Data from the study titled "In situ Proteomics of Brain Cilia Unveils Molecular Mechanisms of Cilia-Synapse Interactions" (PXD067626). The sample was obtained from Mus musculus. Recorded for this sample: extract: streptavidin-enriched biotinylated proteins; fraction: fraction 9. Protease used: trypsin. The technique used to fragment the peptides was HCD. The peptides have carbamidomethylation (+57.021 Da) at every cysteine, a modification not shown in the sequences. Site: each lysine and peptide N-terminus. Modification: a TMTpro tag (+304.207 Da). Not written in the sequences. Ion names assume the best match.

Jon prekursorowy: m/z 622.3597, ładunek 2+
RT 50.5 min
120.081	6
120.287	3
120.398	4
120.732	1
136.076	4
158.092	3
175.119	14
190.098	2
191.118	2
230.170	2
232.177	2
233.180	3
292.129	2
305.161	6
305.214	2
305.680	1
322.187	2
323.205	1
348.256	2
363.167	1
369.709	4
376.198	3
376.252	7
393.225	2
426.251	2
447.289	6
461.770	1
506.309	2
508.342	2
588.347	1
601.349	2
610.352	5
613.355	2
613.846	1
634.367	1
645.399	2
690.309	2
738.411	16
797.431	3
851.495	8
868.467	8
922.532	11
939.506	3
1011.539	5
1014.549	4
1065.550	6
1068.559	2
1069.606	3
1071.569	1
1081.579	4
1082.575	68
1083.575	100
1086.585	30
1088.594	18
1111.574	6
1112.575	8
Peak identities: y_1 175.119, y_2 322.187, y_3 393.225, y_4 506.309, y_5 634.367, y_6 797.431, y_7 868.467, b_1 376.252, b_2 447.289, b_3 610.352, b_4 738.411, b_5 851.495, b_6 922.532, b_7 1069.606, y_1-NH3 158.092, y_2-NH3 305.161, y_3-NH3 376.198, a_1 348.256, p-H2O++ 613.355, p-NH3++ 613.846, internal AYQ 363.167, imm. F 120.081, imm. Y 136.076, cleaved tag 305.214
Top candidate: AAYQLAFR
Assignment confidence: 0.99
Modified residues: only the fixed ones
Protein's organism: Mus musculus
Neutral mass: 1242.705 Da
Peptide ends: one end was not made by the enzyme
Order not fixed by the main ion series: none